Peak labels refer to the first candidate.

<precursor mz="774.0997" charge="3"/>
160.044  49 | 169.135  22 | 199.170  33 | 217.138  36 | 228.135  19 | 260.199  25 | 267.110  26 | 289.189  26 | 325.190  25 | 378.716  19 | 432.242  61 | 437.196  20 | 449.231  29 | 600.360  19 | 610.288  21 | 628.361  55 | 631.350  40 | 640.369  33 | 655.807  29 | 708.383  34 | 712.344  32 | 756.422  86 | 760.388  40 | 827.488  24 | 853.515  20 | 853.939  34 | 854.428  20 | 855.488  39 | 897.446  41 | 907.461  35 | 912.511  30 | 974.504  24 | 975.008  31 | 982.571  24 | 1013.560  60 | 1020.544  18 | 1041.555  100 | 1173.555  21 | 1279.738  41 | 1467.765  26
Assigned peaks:
y2 +LK 260.20
y7 853.52
y8 +E 982.57
y11 +PTV 1279.74
y11²⁺ 640.37
b3 +RFQ 432.24
b5 +PV 628.36
b6 +Q 756.42
b6²⁺ 378.72
b7 +V 855.49
b8 +G 912.51
b9 +E 1041.56
b13 1467.77
b17²⁺ 974.50
a9 1013.56
VQ internal 228.14
EH internal 267.11
QPV internal 325.19
b17²⁺ isotope 975.01
Sequences that fit:
1) RFQPVQVGEPTVEHTIEILK: near certain, 99%
Modified residues: none
Intensity explained: 54%
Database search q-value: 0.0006
Protein's organism: Mycolicibacterium smegmatis
Measured neutral mass: 2319.277 Da

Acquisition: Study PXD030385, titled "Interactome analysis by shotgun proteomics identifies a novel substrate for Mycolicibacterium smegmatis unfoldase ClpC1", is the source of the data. The sample derives from Mycolicibacterium smegmatis MC2 155. The sample: strain: MC2155; treatment: anti-FLAG co-immunoprecipitation. The digestion used trypsin. The mass spectrometer used for acquisition was Q Exactive.